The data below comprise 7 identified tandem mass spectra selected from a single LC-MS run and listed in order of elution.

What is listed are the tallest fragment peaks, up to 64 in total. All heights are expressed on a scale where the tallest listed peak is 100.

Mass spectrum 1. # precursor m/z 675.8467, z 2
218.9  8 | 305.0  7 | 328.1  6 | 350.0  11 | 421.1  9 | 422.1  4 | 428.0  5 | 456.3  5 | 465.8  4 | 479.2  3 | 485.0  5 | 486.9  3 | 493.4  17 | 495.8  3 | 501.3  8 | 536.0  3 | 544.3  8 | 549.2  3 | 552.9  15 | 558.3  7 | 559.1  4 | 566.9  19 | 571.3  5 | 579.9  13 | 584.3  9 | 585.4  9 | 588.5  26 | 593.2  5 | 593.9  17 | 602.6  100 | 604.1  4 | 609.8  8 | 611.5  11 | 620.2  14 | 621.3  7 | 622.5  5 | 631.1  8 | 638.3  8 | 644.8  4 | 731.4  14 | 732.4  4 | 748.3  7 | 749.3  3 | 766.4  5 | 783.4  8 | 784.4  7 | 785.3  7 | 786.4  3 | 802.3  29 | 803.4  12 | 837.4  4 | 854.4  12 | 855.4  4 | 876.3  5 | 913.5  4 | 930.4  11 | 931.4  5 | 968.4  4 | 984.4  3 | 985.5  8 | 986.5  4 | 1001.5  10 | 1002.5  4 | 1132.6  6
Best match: SMMAKAKKNNVE (99%)
Chemical formula: C55H99N17O18S2; Organism: Schizosaccharomyces pombe; Residues whose order the peaks leave open: S1-M2
Peak assignments:
m/z 602.6: b11²⁺
m/z 802.3: y7
m/z 566.9: y10²⁺
m/z 552.9: b10²⁺
m/z 731.4: y6
m/z 620.2: b6
m/z 803.4: y7 13C
m/z 930.4: y8
m/z 350.0: b3
m/z 1001.5: y9
m/z 421.1: b4
m/z 218.9: b2
m/z 501.3: y9²⁺
m/z 748.3: b7
m/z 785.3: y7-NH3
m/z 621.3: b6 13C
m/z 1132.6: y10
m/z 931.4: y8 13C
m/z 876.3: b8
m/z 1002.5: y9 13C
m/z 465.8: y8²⁺
m/z 732.4: y6 13C
m/z 913.5: y8-NH3
m/z 549.2: b5
m/z 749.3: b7 13C
m/z 984.4: y9-NH3
m/z 786.4: y7-NH3 13C

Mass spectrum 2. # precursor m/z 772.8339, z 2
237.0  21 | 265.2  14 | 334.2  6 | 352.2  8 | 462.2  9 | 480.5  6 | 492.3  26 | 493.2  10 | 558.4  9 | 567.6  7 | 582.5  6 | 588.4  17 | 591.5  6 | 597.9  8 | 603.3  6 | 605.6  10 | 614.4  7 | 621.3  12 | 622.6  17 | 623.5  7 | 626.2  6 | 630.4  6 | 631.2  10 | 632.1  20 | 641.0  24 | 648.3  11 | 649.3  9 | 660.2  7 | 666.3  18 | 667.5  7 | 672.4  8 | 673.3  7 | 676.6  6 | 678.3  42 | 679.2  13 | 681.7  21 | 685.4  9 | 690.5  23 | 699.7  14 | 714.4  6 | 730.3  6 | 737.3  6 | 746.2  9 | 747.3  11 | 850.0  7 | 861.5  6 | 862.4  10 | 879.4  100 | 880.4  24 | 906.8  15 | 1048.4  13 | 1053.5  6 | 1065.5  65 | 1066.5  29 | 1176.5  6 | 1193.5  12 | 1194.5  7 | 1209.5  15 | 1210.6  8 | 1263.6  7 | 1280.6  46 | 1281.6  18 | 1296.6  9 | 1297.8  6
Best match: TYSQWNSGERSTE (99%)
Chemical formula: C64H93N19O26; Organism: Schizosaccharomyces pombe; Residues whose order the peaks leave open: T1-Y2, N6-S7, T12-E13
Peak assignments:
m/z 879.4: y8
m/z 1065.5: y9
m/z 1280.6: y11
m/z 678.3: y6
m/z 1066.5: y9 13C
m/z 492.3: y4
m/z 880.4: y8 13C
m/z 641.0: y11²⁺
m/z 237.0: a2
m/z 1281.6: y11 13C
m/z 666.3: b5
m/z 588.4: y10-H2O²⁺
m/z 1209.5: b10
m/z 265.2: b2
m/z 679.2: y6 13C
m/z 1048.4: y9-NH3
m/z 1193.5: y10
m/z 621.3: y5
m/z 747.3: y7-H2O
m/z 648.3: b5-H2O
m/z 862.4: y8-NH3
m/z 493.2: y4 13C
m/z 462.2: b4-H2O
m/z 1296.6: b11
m/z 352.2: b3
m/z 1210.6: b10 13C
m/z 1194.5: y10 13C
m/z 667.5: b5 13C
m/z 1263.6: y11-NH3
m/z 603.3: y5-H2O
m/z 861.5: y8-H2O
m/z 1053.5: b9
m/z 334.2: b3-H2O
m/z 1176.5: y10-NH3

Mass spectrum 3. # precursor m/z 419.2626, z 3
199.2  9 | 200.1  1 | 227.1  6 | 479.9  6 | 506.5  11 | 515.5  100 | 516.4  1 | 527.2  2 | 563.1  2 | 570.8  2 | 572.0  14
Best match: LLATAKQLRLE (90%)
Chemical formula: C56H102N16O16; Organism: Schizosaccharomyces pombe; Residues whose order the peaks leave open: T4-E11
Peak assignments:
m/z 515.5: y9²⁺
m/z 572.0: y10²⁺
m/z 506.5: y9-H2O²⁺
m/z 199.2: a2
m/z 479.9: y8²⁺
m/z 227.1: b2

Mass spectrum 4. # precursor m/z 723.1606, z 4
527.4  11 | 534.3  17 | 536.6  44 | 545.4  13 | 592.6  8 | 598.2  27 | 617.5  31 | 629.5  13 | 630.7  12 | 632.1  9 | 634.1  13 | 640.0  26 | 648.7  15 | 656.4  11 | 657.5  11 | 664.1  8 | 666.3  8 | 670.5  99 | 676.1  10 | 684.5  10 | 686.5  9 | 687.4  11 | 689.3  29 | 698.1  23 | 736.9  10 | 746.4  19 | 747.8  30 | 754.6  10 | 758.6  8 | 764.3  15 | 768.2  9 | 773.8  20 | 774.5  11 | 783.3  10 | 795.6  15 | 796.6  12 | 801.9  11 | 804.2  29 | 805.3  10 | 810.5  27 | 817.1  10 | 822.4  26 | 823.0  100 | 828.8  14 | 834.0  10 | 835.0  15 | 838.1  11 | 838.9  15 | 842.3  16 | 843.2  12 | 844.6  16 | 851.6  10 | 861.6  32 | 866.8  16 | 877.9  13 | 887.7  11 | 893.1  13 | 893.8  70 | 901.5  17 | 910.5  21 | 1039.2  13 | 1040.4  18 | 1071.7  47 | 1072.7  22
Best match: VLPDPKPARSC(+57.02)VAVKTVPLSTQGVKIE (90%)
Chemical formula: C128H221N35O38S; Organism: Schizosaccharomyces pombe; Residues whose order the peaks leave open: V1-V17, P18-L19, S20-Q22, G23-E27
Peak assignments:
m/z 1071.7: y10
m/z 536.6: y10²⁺
m/z 861.6: y8
m/z 747.8: y21³⁺ or b7
m/z 1072.7: y10 13C
m/z 545.4: y5

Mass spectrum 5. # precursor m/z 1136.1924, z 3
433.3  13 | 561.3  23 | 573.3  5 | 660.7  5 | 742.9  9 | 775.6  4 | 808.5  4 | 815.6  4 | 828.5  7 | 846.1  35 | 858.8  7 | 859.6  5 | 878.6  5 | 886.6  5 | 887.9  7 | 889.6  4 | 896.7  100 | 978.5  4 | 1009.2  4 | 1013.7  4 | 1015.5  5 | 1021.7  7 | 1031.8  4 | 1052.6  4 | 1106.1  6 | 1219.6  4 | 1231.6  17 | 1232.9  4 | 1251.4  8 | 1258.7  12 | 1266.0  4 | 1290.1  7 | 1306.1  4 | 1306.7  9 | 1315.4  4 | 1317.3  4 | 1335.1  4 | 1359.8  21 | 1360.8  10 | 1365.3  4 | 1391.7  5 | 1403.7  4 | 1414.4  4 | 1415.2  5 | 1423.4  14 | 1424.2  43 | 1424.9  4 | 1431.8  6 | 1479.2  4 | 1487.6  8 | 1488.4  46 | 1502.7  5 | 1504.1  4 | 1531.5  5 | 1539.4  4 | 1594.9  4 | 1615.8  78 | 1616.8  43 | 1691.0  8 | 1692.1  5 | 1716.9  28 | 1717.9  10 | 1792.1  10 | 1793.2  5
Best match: (+42.01)-SESPSANISDADKSAITPTTGDTSQQDVKPSTE (90%)
Chemical formula: C138H224N38O62; Organism: Schizosaccharomyces pombe; Residues whose order the peaks leave open: S1-S3, P4-I8, S9-S14, P18-T20, G21-D22, T23-Q26, D27-V28, P30-E33
Peak assignments:
m/z 896.7: y17²⁺
m/z 1615.8: b16
m/z 1616.8: b16 13C
m/z 846.1: y16²⁺
m/z 1716.9: b17
m/z 561.3: y5
m/z 433.3: y4
m/z 1717.9: b17 13C
m/z 742.9: b15-H2O²⁺
m/z 1691.0: y16
m/z 1290.1: y25²⁺
m/z 828.5: b8
m/z 1431.8: b14
m/z 886.6: y8-NH3
m/z 1502.7: b15
m/z 1391.7: y13
m/z 573.3: a6
m/z 1531.5: y30²⁺
m/z 1692.1: y16 13C
m/z 775.6: y7
m/z 1219.6: y11
m/z 1365.3: b27-H2O²⁺
m/z 808.5: b16²⁺

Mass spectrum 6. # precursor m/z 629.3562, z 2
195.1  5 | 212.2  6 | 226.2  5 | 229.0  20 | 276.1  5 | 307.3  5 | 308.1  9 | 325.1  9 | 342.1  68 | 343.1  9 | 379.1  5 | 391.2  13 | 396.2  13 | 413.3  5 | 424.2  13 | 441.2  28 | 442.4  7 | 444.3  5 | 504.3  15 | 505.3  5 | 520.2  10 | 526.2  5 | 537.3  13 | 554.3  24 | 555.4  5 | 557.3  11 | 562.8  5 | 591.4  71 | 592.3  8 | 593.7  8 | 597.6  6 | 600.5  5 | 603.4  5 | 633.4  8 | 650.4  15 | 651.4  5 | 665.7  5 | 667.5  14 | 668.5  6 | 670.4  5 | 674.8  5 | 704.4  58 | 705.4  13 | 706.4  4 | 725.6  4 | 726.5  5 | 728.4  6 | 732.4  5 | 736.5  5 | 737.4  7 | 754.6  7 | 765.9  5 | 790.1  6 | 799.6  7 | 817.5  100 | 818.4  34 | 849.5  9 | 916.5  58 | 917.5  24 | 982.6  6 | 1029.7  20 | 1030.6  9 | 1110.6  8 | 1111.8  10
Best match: NNLVILSIDKE (99%)
Chemical formula: C55H96N14O19; Organism: Schizosaccharomyces pombe; Residues whose order the peaks leave open: none
Peak assignments:
m/z 817.5: y7
m/z 591.4: y5
m/z 342.1: b3
m/z 704.4: y6
m/z 916.5: y8
m/z 818.4: y7 13C
m/z 441.2: b4
m/z 917.5: y8 13C
m/z 554.3: b5
m/z 1029.7: y9
m/z 229.0: b2
m/z 504.3: y4
m/z 650.4: b6-NH3
m/z 667.5: b6
m/z 537.3: b5-NH3
m/z 705.4: y6 13C
m/z 391.2: y3
m/z 424.2: b4-NH3
m/z 849.5: b8-H2O
m/z 325.1: b3-NH3
m/z 1030.6: y9 13C
m/z 592.3: y5 13C
m/z 1110.6: b10
m/z 754.6: b7
m/z 442.4: b4 13C
m/z 737.4: b7-NH3
m/z 212.2: b2-NH3
m/z 668.5: b6 13C
m/z 982.6: b9
m/z 413.3: a4
m/z 555.4: b5 13C
m/z 736.5: b7-H2O
m/z 726.5: a7
m/z 505.3: y4 13C
m/z 276.1: y2
m/z 651.4: b6-NH3 13C

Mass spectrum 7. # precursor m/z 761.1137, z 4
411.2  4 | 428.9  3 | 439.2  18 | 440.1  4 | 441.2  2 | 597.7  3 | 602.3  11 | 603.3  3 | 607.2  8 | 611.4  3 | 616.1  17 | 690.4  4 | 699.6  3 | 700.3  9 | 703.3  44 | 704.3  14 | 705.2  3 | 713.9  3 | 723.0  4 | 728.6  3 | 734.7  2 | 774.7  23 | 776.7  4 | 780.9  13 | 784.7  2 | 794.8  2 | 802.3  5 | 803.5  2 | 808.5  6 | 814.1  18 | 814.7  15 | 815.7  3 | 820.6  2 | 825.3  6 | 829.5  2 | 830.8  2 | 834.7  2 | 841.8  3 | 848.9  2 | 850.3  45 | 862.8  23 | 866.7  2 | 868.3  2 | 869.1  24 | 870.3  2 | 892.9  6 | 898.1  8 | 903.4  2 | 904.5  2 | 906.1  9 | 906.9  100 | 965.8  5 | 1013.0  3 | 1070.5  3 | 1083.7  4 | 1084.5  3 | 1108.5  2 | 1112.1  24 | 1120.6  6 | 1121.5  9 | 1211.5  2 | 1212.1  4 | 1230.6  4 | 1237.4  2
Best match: GDAKQMDYALNHVLAALPDDTVTYPGHE (90%)
Chemical formula: C133H201N35O45S; Organism: Schizosaccharomyces pombe; Residues whose order the peaks leave open: G1-A15, P18-D20, P25-E28
Peak assignments:
m/z 906.9: b17²⁺
m/z 850.3: b16²⁺
m/z 703.3: y6
m/z 439.2: y4
m/z 616.1: y11²⁺
m/z 814.7: b15²⁺
m/z 704.3: y6 13C
m/z 602.3: y5
m/z 1120.6: b21²⁺
m/z 802.3: y7
m/z 1230.6: y11
m/z 440.1: y4 13C
m/z 603.3: y5 13C
m/z 803.5: y7 13C
m/z 903.4: y8

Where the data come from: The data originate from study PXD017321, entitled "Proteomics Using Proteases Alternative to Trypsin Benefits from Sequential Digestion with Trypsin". This one is from Schizosaccharomyces pombe OY26. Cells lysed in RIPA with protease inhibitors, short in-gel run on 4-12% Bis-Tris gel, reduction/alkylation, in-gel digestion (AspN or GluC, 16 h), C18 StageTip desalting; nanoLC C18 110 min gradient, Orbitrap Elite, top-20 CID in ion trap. Conditions of this sample: strain: oy26; material: whole cell lysate; extract: in-gel digest with GluC. The proteins had been digested by Glu-C. Spectra were recorded on LTQ Orbitrap Elite using CID fragmentation. Low-resolution MS/MS; allow 0.5 m/z on fragment masses.